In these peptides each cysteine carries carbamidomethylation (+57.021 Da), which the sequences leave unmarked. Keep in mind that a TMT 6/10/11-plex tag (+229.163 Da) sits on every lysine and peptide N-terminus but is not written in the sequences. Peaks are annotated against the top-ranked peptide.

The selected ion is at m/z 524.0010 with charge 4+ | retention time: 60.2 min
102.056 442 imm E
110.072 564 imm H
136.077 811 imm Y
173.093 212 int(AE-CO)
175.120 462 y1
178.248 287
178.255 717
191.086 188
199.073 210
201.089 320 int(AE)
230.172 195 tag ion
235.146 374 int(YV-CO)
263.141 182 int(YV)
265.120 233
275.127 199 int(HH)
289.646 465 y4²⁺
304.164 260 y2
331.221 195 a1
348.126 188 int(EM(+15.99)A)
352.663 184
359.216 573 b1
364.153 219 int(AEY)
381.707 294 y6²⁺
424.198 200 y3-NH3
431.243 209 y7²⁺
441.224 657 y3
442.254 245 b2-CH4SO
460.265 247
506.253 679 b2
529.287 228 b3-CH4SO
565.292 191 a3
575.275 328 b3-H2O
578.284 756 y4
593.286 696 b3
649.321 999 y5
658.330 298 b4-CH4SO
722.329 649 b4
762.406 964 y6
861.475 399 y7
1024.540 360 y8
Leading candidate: EM(+15.99)SEM(+15.99)AEYVLAHHER (prob. 0.99)
Precursor mass error: +9.2 ppm; Explained intensity: 87%; Bonds covered: 12 of 14; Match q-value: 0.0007; From protein: Diguanylate cyclase and metal dependent phosphohydrolase (Dhaf_2264, B8FST4); Taxon: Desulfitobacterium hafniense

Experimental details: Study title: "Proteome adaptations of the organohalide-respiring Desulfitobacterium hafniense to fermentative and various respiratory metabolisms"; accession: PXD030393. The sample was sourced from Desulfitobacterium hafniense DCB-2. Experimental condition: strain: DCB-2; material: cells; extract: OFF-Gel peptide fraction; fraction: 03. Proteolytic enzyme: trypsin. MS/MS on Orbitrap Fusion Lumos, fragmentation by HCD.